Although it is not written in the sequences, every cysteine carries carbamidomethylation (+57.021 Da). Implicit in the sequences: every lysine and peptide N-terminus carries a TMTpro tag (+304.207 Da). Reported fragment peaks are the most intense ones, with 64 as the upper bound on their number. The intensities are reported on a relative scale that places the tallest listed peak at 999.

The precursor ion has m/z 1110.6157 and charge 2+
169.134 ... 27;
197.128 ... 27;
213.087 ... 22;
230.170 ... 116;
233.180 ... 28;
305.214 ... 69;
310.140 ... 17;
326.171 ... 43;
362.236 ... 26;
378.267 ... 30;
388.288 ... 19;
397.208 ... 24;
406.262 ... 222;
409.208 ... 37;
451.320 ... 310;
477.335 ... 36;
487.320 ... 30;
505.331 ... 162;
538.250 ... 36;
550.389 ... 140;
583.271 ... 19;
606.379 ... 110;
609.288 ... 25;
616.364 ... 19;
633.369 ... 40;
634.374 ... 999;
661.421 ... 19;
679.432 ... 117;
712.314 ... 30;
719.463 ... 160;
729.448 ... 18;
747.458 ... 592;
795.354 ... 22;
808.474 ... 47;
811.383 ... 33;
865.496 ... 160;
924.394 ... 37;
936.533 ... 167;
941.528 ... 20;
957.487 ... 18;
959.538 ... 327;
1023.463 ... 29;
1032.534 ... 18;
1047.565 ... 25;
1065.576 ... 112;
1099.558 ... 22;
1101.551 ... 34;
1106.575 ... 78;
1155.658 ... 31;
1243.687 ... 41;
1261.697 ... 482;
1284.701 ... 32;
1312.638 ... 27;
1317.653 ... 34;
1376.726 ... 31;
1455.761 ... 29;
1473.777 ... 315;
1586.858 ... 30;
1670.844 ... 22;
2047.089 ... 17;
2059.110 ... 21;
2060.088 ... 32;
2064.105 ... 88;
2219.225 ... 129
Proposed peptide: TVEIPDPVEAGEEVK, probability 0.99
Theoretical neutral mass: 2219.2182 Da | Mass error: -0.6 ppm | Bond coverage: 13 of 14 | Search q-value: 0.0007 | Protein: Protein-glutamine gamma-glutamyltransferase 2 (TGM2, P21980) | Protein positions: 635-649 | Precursor neutral mass: 2219.217 Da | Residues whose order the peaks leave open: P7-V8
Peaks accounted for: 169.134 internal PV-CO, 197.128 internal PV, 213.087 internal PD, 305.214 intact tag, 310.140 internal PDP, 326.171 internal IPD, 378.267 a1, 397.208 internal PVEA, 406.262 b1, 409.208 internal PDPV, 451.320 y1, 477.335 a2, 487.320 b2-H2O, 505.331 b2, 538.250 internal PDPVE, 550.389 y2, 583.271 internal PVEAGE, 606.379 a3, 609.288 internal PDPVEA, 616.364 b3-H2O, 634.374 b3, 661.421 y3-H2O, 679.432 y3, 719.463 a4, 729.448 b4-H2O, 747.458 b4, 808.474 y4, 865.496 y5, 936.533 y6, 941.528 b6-H2O, 959.538 b6, 1047.565 y7-H2O, 1065.576 y7, 1155.658 b8, 1243.687 y9-H2O, 1261.697 y9, 1284.701 b9, 1376.726 y10, 1455.761 y11-H2O, 1473.777 y11, 1586.858 y12, 1670.844 b13

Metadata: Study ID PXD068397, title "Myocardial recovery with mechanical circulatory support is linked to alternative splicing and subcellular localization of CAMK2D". The sample under study is from Homo sapiens. Protease for the digest: trypsin. Tandem mass spectra were obtained on Q Exactive HF-X. Charge deconvolution was applied to those fragments whose charge was readable.